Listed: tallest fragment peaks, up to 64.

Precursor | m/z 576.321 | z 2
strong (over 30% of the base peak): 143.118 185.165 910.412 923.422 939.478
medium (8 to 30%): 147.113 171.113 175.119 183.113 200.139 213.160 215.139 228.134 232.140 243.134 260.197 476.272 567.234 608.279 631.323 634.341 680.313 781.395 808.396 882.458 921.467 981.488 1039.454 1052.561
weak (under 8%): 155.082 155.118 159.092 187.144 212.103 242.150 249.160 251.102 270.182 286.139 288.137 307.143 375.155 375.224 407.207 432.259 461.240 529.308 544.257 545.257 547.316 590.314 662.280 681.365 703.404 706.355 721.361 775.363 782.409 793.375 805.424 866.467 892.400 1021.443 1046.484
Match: VIGTFSATDLK
Confidence: 0.99
Monoisotopic mass: 1150.6234 Da
Explained intensity: 45%
Backbone bonds with an ion: 8 of 10
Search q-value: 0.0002
Peak assignments:
939.478 → y_9
185.165 → a_2
143.118 → int IG-CO
213.160 → b_2
634.341 → y_6
921.467 → y_9-H2O
260.197 → y_2
476.272 → y_4
171.113 → int IG
147.113 → y_1
882.458 → y_8
1052.561 → y_10
375.224 → y_3
270.182 → b_3
461.240 → y_9-H2O^2+

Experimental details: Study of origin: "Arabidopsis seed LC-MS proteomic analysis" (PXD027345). The sample was obtained from Arabidopsis thaliana. Conditions of this sample: strain: Columbia-0; material: germinating seeds; genotype: wild type; extract: total protein, chloroform/methanol precipitation, tryptic digest. Enzyme: trypsin. Setup: Q Exactive HF, HCD.